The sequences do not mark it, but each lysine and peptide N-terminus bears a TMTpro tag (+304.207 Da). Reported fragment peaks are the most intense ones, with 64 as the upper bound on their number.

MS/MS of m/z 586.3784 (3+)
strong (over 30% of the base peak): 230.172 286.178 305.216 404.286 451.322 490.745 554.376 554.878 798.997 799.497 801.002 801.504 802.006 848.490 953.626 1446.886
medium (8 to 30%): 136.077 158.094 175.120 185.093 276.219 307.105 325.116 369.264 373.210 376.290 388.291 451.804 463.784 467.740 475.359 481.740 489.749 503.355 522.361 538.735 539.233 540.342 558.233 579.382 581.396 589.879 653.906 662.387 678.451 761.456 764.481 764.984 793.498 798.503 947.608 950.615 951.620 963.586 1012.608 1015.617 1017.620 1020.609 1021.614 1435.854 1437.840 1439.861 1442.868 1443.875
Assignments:
ion	m/z
y1 +K	451.322
y2 +Q	579.382
y3 +V	678.451
y6 +PST	963.586
y7 +G	1020.609
b1^2+ +K	369.264
b5^2+	540.342
b6^2+ +V	589.879
b7^2+ +Q	653.906
intact tag	305.216
y7 13C	1021.614
Best hit: KGPSTVQK
Confidence: very likely, 90%
Alternatives: none
Elemental formula: C60[13C]21H140N14[15N]6O21 | Monoisotopic mass: 1756.1029 Da | Mass error: +6.0 ppm | Backbone bonds with an ion: 5 of 7 | From protein: Transcription elongation factor SPT6 (Supt6h, Q62383) | Protein positions: 351-358 | Neutral mass: 1756.113 Da | Residues whose order the peaks leave open: P3-T5

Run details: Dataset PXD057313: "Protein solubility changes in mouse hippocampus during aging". The material is from Mus musculus. Recorded for this sample: run type: fraction series; material: hippocampus; fraction: 14. Digestion protease: trypsin. Instrument: Orbitrap Exploris 480 (fragmentation by HCD).